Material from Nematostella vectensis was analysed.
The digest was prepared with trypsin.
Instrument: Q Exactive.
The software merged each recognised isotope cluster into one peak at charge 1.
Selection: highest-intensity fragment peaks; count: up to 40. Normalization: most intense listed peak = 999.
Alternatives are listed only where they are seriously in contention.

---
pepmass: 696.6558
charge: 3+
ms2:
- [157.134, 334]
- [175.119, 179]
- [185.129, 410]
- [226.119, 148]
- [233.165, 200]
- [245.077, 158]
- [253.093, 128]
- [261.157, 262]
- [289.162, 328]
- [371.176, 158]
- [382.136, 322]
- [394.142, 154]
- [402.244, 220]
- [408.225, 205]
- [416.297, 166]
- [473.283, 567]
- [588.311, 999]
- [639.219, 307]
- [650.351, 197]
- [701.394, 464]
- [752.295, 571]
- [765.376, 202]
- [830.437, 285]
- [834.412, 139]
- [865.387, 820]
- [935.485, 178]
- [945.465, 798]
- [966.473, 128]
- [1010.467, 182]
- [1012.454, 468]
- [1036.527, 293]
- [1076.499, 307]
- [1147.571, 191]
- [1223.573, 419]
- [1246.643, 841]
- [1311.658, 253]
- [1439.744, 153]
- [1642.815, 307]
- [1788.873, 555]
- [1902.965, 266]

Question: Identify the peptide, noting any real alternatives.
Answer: DHEPC[Carbamidomethyl]IIFMDEIDAIGGR, firm, 99%

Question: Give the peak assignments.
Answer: 588.31 = y6, 865.39 = b7, 945.47 = y9, 473.28 = y5, 1012.45 = b8, 701.39 = y7, 1223.57 = y11, 185.13 = AI internal, 157.13 = AI-CO internal, 289.16 = y3, 382.14 = b3, 639.22 = b5, 1076.50 = y10, 830.44 = y8, 402.24 = y4, 175.12 = y1, 371.18 = PC[Carbamidomethyl]I internal, 245.08 = DE internal, 394.14 = FMD internal, 253.09 = b2